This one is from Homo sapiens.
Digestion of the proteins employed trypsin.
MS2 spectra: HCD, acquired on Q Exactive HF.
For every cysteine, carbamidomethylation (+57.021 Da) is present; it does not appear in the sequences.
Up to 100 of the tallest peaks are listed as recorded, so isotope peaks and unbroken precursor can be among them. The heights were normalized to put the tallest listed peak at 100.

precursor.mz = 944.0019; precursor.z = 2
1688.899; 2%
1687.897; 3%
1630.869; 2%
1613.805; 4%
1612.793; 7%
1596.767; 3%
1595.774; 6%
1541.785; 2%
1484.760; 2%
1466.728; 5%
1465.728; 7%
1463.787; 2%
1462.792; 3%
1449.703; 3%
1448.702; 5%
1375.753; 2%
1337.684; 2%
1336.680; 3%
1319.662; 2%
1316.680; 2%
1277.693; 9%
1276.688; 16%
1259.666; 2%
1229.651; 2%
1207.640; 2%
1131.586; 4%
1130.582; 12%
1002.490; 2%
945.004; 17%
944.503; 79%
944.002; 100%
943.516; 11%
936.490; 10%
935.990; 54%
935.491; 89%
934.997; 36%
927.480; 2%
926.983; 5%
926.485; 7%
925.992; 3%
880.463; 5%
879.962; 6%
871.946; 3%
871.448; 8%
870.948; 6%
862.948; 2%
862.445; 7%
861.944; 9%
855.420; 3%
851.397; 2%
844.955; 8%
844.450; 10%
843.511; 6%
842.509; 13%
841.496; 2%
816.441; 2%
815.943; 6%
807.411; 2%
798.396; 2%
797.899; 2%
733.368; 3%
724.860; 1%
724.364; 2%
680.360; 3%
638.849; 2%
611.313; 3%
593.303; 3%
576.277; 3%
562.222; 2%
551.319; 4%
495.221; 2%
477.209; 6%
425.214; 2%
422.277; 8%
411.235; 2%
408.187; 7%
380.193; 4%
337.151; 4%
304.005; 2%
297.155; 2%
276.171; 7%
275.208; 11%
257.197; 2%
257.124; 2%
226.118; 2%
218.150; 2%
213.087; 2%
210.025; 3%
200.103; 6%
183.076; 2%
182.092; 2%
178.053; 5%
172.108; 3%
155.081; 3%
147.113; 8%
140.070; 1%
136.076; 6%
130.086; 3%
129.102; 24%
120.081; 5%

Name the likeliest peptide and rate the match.
- QAGPASVPLRTEEEFKK [0.99]

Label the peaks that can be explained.
- 944.002: p++
- 935.491: p-NH3++
- 944.503: p++ isotope
- 935.990: p-NH3++ isotope
- 934.997: p-H2O++
- 129.102: y1-H2O
- 945.004: p++ 2nd isotope
- 1276.688: y10
- 275.208: y2
- 936.490: p-NH3++ 2nd isotope
- 844.450: y15++
- 861.944: b16-H2O++
- 1277.693: y10 isotope
- 844.955: y15++ isotope
- 147.113: y1
- 422.277: y3
- 871.448: b16++ isotope
- 862.445: b16-H2O++ isotope
- 408.187: b5-NH3
- 1465.728: b14
- 1612.793: b15
- 276.171: internal-FK
- 870.948: b16++
- 1595.774: b15-NH3
- 200.103: b2
- 815.943: y14++
- 1448.702: b14-NH3
- 120.081: imm(F)
- 1466.728: b14 isotope
- 551.319: y4
- 1613.805: b15 isotope
- 337.151: b4-NH3
- 130.086: y1-NH3
- 172.108: a2
- 871.946: b16++ 2nd isotope
- 1596.767: b15-NH3 isotope
- 1449.703: b14-NH3 isotope
- 1336.680: b13
- 680.360: y5
- 155.081: internal-GP
- 1687.897: y15
- 733.368: b14++
- 1462.792: y12
- 593.303: b7-H2O
- 611.313: b7
- 724.364: b14-H2O++
- 1207.640: b12
- 1259.666: y10-NH3
- 1375.753: y11
- 297.155: internal-AGPA
- 182.092: b2-H2O
- 257.124: b3
- 1337.684: b13 isotope
- 425.214: b5
- 816.441: y14++ isotope
- 798.396: b15-H2O++ isotope
- 1463.787: y12 isotope
- 797.899: b15-H2O++
- 862.948: b16-H2O++ 2nd isotope
- 1688.899: y15 isotope
- 183.076: b2-NH3
- 257.197: y2-H2O
- 1630.869: y14
- 638.849: y10++
- 495.221: b6-NH3
- 1319.662: b13-NH3
- 226.118: internal-AGP
- 724.860: b14-H2O++ isotope